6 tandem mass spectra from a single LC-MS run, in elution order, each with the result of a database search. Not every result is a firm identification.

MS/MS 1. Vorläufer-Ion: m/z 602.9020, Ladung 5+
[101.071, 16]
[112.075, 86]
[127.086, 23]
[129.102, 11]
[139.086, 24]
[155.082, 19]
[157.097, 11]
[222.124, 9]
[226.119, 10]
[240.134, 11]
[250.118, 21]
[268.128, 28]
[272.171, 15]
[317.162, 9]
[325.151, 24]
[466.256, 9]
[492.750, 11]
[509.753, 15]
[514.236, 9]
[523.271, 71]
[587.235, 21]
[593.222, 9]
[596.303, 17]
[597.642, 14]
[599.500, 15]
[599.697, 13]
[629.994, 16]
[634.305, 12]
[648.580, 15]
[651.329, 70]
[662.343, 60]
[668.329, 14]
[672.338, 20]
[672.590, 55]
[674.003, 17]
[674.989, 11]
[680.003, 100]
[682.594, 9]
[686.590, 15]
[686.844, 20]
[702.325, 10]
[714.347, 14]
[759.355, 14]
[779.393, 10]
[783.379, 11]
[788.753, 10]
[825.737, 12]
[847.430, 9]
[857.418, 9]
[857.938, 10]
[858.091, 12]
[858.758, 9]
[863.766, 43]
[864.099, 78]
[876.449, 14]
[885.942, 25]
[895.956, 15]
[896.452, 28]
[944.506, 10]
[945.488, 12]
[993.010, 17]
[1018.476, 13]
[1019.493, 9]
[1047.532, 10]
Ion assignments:
m/z 272.171: y2+
m/z 466.256: y4+
m/z 523.271: y5+
m/z 651.329: y6+
m/z 779.393: y7+
m/z 876.449: y8+
m/z 847.430: y16++
m/z 895.956: y17++
m/z 597.642: y17+++
m/z 629.994: y18+++
m/z 993.010: y19++
m/z 662.343: y19+++
m/z 863.766: y25+++
m/z 268.128: b2+
m/z 325.151: b3+
m/z 1019.493: b20++
m/z 680.003: b20+++
m/z 634.305: y6-NH3+
m/z 250.118: b2-H2O+
m/z 112.075: a1+
m/z 240.134: a2+
m/z 599.500: precursor-NH3^5
m/z 127.086: int(GP-CO)
m/z 155.082: int(GP)
m/z 226.119: int(PQ)
m/z 101.071: imm Q
m/z 599.697: precursor-NH3^5 13C
m/z 864.099: y25+++ 13C
m/z 896.452: y17++ 13C
Sequence: (+42.01)-PQGPPQQGGHPPPPQGRPQGPPQQGGHPR (confidence 0.99)
Explained intensity: 63%; Bonds covered: 14 of 28

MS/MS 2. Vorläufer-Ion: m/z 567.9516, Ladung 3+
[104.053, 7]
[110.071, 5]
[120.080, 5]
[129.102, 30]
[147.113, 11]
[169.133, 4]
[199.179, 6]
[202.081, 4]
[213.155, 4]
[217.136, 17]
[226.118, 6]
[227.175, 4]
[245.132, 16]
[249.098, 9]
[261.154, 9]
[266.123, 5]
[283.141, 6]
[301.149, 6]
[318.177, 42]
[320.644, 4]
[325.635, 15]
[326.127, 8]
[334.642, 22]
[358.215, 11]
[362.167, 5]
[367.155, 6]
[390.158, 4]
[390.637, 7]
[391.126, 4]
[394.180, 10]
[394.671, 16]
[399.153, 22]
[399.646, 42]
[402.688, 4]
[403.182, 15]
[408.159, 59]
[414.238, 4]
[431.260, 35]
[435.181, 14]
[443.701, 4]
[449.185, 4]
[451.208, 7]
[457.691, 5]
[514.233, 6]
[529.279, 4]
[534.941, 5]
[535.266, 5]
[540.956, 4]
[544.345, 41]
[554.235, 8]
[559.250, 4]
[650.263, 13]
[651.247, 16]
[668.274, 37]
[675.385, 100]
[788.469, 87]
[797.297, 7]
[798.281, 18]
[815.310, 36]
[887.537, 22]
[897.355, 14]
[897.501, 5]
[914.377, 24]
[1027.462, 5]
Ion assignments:
m/z 147.113: y1+
m/z 261.154: y2+
m/z 318.177: y3+
m/z 431.260: y4+
m/z 544.345: y5+
m/z 675.385: y6+
m/z 788.469: y7+
m/z 887.537: y8+
m/z 266.123: b2+
m/z 554.235: b5+
m/z 668.274: b6+
m/z 334.642: b6++
m/z 815.310: b7+
m/z 408.159: b7++
m/z 914.377: b8+
m/z 457.691: b8++
m/z 1027.462: b9+
m/z 514.233: b9++
m/z 129.102: y1-H2O+
m/z 301.149: y3-NH3+
m/z 414.238: y4-NH3+
m/z 249.098: b2-NH3+
m/z 449.185: b4-H2O+
m/z 650.263: b6-H2O+
m/z 651.247: b6-NH3+
m/z 325.635: b6-H2O++
m/z 326.127: b6-NH3++
m/z 797.297: b7-H2O+
m/z 798.281: b7-NH3+
m/z 399.153: b7-H2O++
m/z 399.646: b7-NH3++
m/z 897.355: b8-NH3+
m/z 199.179: int(LI-CO)
m/z 202.081: int(SN)
m/z 217.136: int(IM-CO)
m/z 227.175: int(LI)
m/z 245.132: int(IM)
m/z 358.215: int(IML)
m/z 104.053: imm M
m/z 110.071: imm H
Sequence: QHSNSNM(+15.99)VIMLIGNK (confidence 0.90)
Explained intensity: 85%; Bonds covered: 11 of 14

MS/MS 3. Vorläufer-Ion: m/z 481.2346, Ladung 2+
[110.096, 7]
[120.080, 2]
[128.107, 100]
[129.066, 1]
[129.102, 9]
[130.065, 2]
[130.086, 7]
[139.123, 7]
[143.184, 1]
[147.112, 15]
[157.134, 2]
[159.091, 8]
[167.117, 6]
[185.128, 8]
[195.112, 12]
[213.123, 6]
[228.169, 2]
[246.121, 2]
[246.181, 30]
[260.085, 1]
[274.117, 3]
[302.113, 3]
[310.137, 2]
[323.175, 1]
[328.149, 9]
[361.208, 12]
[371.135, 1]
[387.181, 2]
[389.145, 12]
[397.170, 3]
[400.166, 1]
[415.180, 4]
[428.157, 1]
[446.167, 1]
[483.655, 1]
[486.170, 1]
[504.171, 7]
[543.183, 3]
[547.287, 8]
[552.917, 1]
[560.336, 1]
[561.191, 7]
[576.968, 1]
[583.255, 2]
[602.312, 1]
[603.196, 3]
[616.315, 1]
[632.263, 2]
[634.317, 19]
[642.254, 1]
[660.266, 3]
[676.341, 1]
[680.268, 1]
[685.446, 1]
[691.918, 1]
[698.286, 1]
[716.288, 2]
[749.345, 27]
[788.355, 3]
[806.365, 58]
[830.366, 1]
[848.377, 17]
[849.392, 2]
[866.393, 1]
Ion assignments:
m/z 147.112: y1+
m/z 246.181: y2+
m/z 361.208: y3+
m/z 547.287: y4+
m/z 634.317: y5+
m/z 749.345: y6+
m/z 806.365: y7+
m/z 213.123: b2+
m/z 328.149: b3+
m/z 415.180: b4+
m/z 716.288: b6+
m/z 129.102: y1-H2O+
m/z 130.086: y1-NH3+
m/z 228.169: y2-H2O+
m/z 788.355: y7-H2O+
m/z 195.112: b2-H2O+
m/z 310.137: b3-H2O+
m/z 397.170: b4-H2O+
m/z 583.255: b5-H2O+
m/z 128.107: a1+
m/z 185.128: a2+
m/z 246.121: int(SW-CO)
m/z 260.085: int(GDS)
m/z 274.117: int(SW)
m/z 302.113: int(WD)
m/z 371.135: int(DSW-H2O)
m/z 389.145: int(DSW)
m/z 446.167: int(GDSW)
m/z 504.171: int(DSWD)
m/z 159.091: imm W
Sequence: (+42.01)-LGDSWDVK (confidence 0.99)
Explained intensity: 81%; Bonds covered: 7 of 7

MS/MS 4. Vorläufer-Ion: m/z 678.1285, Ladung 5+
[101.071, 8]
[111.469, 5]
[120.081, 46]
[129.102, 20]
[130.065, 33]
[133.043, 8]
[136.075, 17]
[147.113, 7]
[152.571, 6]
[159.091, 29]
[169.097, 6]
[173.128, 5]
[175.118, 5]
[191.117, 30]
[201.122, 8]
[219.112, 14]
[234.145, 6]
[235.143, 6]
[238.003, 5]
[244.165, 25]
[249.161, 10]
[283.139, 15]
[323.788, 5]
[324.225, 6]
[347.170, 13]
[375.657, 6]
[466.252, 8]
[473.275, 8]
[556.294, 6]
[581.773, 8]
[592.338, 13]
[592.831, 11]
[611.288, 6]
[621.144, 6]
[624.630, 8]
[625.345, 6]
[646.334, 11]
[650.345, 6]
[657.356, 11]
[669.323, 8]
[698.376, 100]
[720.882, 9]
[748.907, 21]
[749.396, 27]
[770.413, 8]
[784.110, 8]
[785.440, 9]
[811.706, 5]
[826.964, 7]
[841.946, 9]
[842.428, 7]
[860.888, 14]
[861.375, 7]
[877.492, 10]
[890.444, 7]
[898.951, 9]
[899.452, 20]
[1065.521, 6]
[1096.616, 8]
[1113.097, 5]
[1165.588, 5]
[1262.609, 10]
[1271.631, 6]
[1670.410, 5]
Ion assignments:
m/z 147.113: y1+
m/z 234.145: y2+
m/z 473.275: y5+
m/z 657.356: y7+
m/z 785.440: y8+
m/z 1096.616: y11+
m/z 592.338: y12++
m/z 698.376: y14++
m/z 748.907: y15++
m/z 841.946: y16++
m/z 898.951: y17++
m/z 219.112: b2+
m/z 347.170: b3+
m/z 581.773: b10++
m/z 129.102: y1-H2O+
m/z 890.444: y17-NH3++
m/z 191.117: a2+
m/z 169.097: int(PA)
m/z 283.139: int(PAN)
m/z 101.071: imm Q
m/z 120.081: imm F
m/z 133.043: imm C(cam)
m/z 136.075: imm Y
m/z 159.091: imm W
m/z 899.452: y17++ 13C
Sequence: AFQYVETHGEVC(+57.02)PANWTPDSPTIKPSPAASK isolated at M+1 (confidence 0.75) or AFQYVETHGEVC(+57.02)PAN(+0.98)WTPDSPTIKPSPAASK (confidence 0.15)

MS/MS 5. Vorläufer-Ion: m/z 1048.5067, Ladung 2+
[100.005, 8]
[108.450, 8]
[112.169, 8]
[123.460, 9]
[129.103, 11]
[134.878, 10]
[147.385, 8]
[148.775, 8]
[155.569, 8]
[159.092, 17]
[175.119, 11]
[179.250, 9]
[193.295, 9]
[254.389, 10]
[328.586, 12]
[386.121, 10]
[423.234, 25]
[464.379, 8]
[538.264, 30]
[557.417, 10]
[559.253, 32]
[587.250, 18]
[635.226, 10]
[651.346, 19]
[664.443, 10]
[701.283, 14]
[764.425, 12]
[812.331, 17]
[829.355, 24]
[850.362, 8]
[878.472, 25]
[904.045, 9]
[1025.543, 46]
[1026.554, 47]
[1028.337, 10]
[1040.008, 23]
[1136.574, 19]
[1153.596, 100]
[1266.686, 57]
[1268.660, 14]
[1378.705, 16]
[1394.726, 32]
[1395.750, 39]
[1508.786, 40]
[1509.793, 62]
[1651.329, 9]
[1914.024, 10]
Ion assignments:
m/z 175.119: y1+
m/z 423.234: y3+
m/z 538.264: y4+
m/z 651.346: y5+
m/z 764.425: y6+
m/z 878.472: y7+
m/z 1025.543: y8+
m/z 1153.596: y9+
m/z 1266.686: y10+
m/z 1394.726: y11+
m/z 1508.786: y12+
m/z 587.250: b5+
m/z 701.283: b6+
m/z 829.355: b7+
m/z 1136.574: y9-NH3+
m/z 812.331: b7-NH3+
m/z 559.253: a5+
m/z 159.092: imm W
m/z 1026.554: y8+ 13C
m/z 1509.793: y12+ 13C
Sequence: LDDGWNQIQFNLLDFTR isolated at M+1 (confidence 0.85) or something unlisted (confidence 0.15)
Explained intensity: 68%; Bonds covered: 11 of 16

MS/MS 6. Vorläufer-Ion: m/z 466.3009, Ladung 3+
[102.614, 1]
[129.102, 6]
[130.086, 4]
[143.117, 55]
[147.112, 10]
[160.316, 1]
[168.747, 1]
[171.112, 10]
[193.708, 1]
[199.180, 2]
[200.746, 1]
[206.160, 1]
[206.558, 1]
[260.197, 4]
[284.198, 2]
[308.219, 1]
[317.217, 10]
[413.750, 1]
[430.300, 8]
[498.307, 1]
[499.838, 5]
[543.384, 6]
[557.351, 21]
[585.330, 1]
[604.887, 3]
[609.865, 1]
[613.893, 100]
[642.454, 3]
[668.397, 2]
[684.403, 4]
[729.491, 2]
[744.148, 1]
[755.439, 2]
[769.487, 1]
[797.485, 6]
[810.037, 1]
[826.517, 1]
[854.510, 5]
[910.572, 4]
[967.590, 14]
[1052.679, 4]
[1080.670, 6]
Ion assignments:
m/z 147.112: y1+
m/z 260.197: y2+
m/z 317.217: y3+
m/z 430.300: y4+
m/z 543.384: y5+
m/z 642.454: y6+
m/z 499.838: y9++
m/z 557.351: y10++
m/z 613.893: y11++
m/z 171.112: b2+
m/z 284.198: b3+
m/z 755.439: b7+
m/z 854.510: b8+
m/z 967.590: b9+
m/z 1080.670: b10+
m/z 129.102: y1-H2O+
m/z 130.086: y1-NH3+
m/z 604.887: y11-H2O++
m/z 143.117: a2+
m/z 1052.679: a10+
Sequence: GLLDRLSVLLGLK (confidence 0.99)
Explained intensity: 88%; Bonds covered: 9 of 12

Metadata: The analysed material came from Homo sapiens. Enzyme used for proteolysis: trypsin. The data were collected using HCD fragmentation.